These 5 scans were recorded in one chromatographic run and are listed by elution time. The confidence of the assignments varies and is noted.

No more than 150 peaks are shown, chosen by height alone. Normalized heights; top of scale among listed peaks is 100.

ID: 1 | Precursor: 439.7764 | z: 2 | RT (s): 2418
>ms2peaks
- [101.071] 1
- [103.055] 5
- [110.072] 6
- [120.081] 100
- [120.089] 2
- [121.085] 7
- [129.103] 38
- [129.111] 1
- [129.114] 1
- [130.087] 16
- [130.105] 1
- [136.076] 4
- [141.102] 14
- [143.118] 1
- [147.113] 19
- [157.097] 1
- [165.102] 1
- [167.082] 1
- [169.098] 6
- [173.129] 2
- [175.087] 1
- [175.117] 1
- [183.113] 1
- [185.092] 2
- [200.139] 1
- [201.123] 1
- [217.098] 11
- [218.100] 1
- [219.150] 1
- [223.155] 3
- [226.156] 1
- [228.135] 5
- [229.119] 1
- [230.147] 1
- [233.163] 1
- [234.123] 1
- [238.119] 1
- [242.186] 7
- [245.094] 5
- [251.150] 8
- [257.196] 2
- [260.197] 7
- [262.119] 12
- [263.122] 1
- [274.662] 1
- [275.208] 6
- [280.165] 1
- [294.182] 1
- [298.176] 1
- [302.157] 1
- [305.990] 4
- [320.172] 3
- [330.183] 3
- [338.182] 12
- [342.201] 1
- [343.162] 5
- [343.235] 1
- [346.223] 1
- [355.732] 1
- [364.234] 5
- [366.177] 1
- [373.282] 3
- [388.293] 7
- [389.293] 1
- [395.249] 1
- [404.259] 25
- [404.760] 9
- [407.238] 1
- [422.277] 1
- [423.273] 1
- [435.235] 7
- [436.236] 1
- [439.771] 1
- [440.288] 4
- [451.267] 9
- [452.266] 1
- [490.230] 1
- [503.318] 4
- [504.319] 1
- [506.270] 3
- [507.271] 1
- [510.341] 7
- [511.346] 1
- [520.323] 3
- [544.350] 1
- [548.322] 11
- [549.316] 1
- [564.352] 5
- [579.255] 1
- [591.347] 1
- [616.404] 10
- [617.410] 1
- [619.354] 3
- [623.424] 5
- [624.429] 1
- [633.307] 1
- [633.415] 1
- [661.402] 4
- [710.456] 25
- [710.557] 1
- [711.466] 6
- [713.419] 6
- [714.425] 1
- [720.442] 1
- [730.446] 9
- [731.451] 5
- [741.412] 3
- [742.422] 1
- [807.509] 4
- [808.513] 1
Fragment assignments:
- 129.103: y1-H2O
- 404.259: y7++
- 710.456: y6
- 147.113: y1
- 130.087: y1-NH3
- 141.102: a2
- 338.182: internal SLH
- 548.322: internal PSLHI
- 451.267: internal SLHI
- 404.760: y7++ isotope
- 435.235: internal PSLH
- 242.186: y2-H2O
- 510.341: y4
- 260.197: y2
- 711.466: y6 isotope
- 110.072: immonium H
- 169.098: b2
- 623.424: y5
- 364.234: internal LHI
- 228.135: a3
- 661.402: internal PSLHII
- 807.509: y7
- 373.282: y3
- 619.354: b6
- 506.270: b5
- 320.172: internal SLH-H2O
- 808.513: y7 isotope
- 624.429: y5 isotope
- 436.236: internal PSLH isotope
- 280.165: internal PSL-H2O
- 298.176: internal PSL
- 355.732: y6++
- 511.346: y4 isotope
- 452.266: internal SLHI isotope
- 395.249: y7-H2O++
- 238.119: b3-H2O
- 507.271: b5 isotope
Top hit: APSLHIIK (0.99)

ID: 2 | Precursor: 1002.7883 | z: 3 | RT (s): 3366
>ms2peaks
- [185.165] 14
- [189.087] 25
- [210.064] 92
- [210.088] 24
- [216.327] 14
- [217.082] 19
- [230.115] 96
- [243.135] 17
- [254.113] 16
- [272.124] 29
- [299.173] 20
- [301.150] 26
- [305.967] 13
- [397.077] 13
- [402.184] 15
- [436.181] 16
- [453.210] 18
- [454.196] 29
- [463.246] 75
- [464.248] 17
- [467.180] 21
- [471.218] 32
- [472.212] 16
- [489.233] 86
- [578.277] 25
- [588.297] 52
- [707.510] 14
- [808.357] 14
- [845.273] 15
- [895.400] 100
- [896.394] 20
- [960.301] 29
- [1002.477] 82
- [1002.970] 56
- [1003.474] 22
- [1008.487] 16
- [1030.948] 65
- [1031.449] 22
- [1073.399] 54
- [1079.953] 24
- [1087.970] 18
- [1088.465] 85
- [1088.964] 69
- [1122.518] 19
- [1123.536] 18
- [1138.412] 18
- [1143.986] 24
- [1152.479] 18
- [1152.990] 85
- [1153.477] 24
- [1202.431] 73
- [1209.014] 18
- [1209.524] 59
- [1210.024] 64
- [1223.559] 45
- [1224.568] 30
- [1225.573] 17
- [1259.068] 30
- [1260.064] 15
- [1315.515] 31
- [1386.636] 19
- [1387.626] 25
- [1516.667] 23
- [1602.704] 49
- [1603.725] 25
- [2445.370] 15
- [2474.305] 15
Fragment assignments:
- 895.400: y7
- 230.115: internal TQ
- 489.233: b5
- 1088.465: y18++ isotope
- 1152.990: y19++ isotope
- 463.246: y3
- 1088.964: y18++ 2nd isotope
- 1030.948: y17++
- 1210.024: y20++ 2nd isotope
- 1209.524: y20++ isotope
- 588.297: b6
- 1602.704: y13
- 1223.559: y10
- 471.218: b5-H2O
- 1224.568: y10 isotope
- 272.124: b3-H2O
- 301.150: internal TQA
- 578.277: y4
- 189.087: b2
- 1143.986: y19-NH3++
- 1031.449: y17++ isotope
- 299.173: internal QAV
- 217.082: internal SE
- 1386.636: y11
- 1122.518: y9
- 1209.014: y20++
- 1087.970: y18++
- 1152.479: y19++
- 243.135: internal IE
- 464.248: y3 isotope
- 1225.573: y10 2nd isotope
- 472.212: b5-NH3
- 1008.487: y8
- 808.357: y6
Top hit: STTQAVIENN(deam)DEVSEYTNLSTEDC(cam)RK via the M+2 peak (0.70); STTQAVIEN(deam)NDEVSEYTNLSTEDC(cam)RK via the M+2 peak (0.15)

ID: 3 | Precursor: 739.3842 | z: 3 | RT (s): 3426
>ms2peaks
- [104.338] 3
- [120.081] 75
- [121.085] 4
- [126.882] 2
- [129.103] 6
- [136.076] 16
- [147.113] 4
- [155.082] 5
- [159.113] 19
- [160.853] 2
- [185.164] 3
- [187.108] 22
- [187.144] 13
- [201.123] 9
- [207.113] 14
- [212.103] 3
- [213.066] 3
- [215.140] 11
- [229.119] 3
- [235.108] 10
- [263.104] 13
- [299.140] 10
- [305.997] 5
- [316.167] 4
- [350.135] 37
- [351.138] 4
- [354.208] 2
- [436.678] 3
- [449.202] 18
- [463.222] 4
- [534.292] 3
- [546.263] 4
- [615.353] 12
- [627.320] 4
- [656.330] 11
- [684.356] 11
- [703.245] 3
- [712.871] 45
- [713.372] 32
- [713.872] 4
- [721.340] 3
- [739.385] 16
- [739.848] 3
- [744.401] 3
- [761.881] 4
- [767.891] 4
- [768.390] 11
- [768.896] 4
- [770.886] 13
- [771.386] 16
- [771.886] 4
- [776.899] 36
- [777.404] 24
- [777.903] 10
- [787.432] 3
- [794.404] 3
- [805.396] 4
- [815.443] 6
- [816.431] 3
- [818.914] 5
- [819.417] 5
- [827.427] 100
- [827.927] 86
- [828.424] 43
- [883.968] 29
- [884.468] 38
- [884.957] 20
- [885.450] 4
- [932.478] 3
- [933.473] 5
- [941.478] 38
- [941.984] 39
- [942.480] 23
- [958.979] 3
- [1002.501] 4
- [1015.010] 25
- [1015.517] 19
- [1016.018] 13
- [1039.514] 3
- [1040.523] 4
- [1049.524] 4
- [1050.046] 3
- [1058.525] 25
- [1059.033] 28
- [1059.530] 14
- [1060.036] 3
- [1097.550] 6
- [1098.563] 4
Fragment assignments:
- 827.427: y15++
- 827.927: y15++ isotope
- 120.081: immonium F
- 712.871: y13++
- 828.424: y15++ 2nd isotope
- 941.984: y17++ isotope
- 941.478: y17++
- 884.468: y16++ isotope
- 350.135: internal SFD
- 776.899: y14++
- 713.372: y13++ isotope
- 883.968: y16++
- 1059.033: y19++ isotope
- 1058.525: y19++
- 1015.010: y18++
- 777.404: y14++ isotope
- 942.480: y17++ 2nd isotope
- 187.108: b2
- 1015.517: y18++ isotope
- 159.113: a2
- 449.202: b4
- 1059.530: y19++ 2nd isotope
- 207.113: internal SF-CO
- 187.144: internal IT-CO
- 1016.018: y18++ 2nd isotope
- 263.104: internal FD
- 615.353: y5
- 215.140: internal IT
- 768.390: y14-NH3++
- 684.356: y12++
- 777.903: y14++ 2nd isotope
- 235.108: internal SF
- 201.123: internal DI-CO
- 1097.550: y10
- 815.443: y7
- 819.417: y15-NH3++ isotope
- 155.082: internal GP
- 818.914: y15-NH3++
- 1098.563: y10 isotope
- 767.891: y14-H2O++
- 316.167: b3-H2O
- 713.872: y13++ 2nd isotope
- 768.896: y14-NH3++ isotope
- 1049.524: y19-H2O++
- 121.085: immonium F isotope
- 351.138: internal SFD isotope
- 932.478: y17-H2O++
- 1060.036: y19++ 3rd isotope
- 744.401: y6
- 229.119: internal DI
Top hit: VSFDITQGNRGPQAENVNRI via the M+1 peak (0.90)

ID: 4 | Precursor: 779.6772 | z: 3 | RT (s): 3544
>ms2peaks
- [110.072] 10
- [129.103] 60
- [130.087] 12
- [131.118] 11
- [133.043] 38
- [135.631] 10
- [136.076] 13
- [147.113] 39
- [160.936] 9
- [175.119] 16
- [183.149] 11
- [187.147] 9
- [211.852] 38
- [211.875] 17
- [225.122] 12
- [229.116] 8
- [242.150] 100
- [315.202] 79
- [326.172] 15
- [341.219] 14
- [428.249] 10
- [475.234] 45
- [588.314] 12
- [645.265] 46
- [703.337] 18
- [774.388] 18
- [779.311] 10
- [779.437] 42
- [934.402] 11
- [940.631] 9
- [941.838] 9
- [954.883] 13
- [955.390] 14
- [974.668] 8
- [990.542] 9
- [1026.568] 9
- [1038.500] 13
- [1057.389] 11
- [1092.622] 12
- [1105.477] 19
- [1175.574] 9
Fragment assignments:
- 242.150: b2
- 315.202: y3
- 129.103: y1-H2O
- 475.234: y4
- 147.113: y1
- 133.043: immonium C(cam)
- 1105.477: y10
- 703.337: y6
- 774.388: y7
- 326.172: internal PLD
- 955.390: y17++ isotope
- 341.219: b3
- 954.883: y17++
- 588.314: y5
- 225.122: b2-NH3
- 130.087: y1-NH3
- 934.402: y8
- 428.249: b4
- 229.116: internal LD
Top hit: IQVSPLDC(cam)TGC(cam)GNC(cam)ADIC(cam)PAK via the M+1 peak (0.99)

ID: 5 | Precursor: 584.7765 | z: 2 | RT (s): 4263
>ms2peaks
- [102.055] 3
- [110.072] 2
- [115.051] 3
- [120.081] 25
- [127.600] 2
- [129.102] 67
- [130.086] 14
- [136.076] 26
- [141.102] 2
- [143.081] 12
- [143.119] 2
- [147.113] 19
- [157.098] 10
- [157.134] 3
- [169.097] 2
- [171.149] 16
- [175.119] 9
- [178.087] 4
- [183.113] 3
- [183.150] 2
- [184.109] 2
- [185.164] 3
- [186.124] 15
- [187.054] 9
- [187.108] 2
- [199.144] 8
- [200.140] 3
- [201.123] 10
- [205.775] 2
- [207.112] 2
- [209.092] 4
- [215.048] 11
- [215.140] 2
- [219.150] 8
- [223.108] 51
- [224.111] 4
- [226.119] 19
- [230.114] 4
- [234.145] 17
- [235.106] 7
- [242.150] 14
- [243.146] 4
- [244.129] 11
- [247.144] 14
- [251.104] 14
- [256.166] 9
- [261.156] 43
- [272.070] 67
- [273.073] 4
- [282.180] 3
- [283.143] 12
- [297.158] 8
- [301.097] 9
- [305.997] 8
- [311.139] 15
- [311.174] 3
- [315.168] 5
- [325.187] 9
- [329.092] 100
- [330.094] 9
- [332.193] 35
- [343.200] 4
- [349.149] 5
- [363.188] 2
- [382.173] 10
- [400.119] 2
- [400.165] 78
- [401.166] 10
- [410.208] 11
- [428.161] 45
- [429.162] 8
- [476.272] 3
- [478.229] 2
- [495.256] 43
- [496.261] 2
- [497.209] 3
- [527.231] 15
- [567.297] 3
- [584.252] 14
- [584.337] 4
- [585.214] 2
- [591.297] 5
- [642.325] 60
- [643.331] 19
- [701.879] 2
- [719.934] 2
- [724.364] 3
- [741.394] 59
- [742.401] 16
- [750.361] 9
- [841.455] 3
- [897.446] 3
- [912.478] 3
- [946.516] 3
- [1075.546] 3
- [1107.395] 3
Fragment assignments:
- 329.092: b4
- 400.165: a5
- 272.070: b3
- 129.102: y1-H2O
- 642.325: y5
- 741.394: y6
- 428.161: b5
- 495.256: y4
- 261.156: y2
- 332.193: y3
- 136.076: immonium Y
- 120.081: immonium F
- 147.113: y1
- 643.331: y5 isotope
- 171.149: internal VV-CO
- 742.401: y6 isotope
- 527.231: b6
- 311.139: internal FY
- 130.086: y1-NH3
- 247.144: internal VF
- 283.143: internal FY-CO
- 410.208: internal VFY
- 244.129: y2-NH3
- 215.048: b2
- 382.173: internal FYA
- 157.098: internal GV
- 401.166: a5 isotope
- 330.094: b4 isotope
- 187.054: a2
- 256.166: internal GVV
- 301.097: a4
- 219.150: internal VF-CO
- 429.162: b5 isotope
- 199.144: internal VV
- 235.106: internal YA
- 349.149: internal YAN
- 315.168: y3-NH3
- 243.146: y2-H2O
- 273.073: b3 isotope
- 115.051: internal GG
- 724.364: y6-NH3
- 478.229: y4-NH3
- 207.112: internal YA-CO
- 496.261: y4 isotope
Top hit: C(pyrocam)AGGVVFYANK (0.75); something unlisted (0.25)

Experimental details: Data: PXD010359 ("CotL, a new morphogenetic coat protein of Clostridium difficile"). The specimen is from Clostridioides difficile 630. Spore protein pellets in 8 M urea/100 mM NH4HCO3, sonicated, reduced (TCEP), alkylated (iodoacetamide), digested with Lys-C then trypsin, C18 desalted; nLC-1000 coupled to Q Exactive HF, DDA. The protein sample was treated with trypsin for digestion. The spectra come from Q Exactive HF, and fragmentation was by HCD.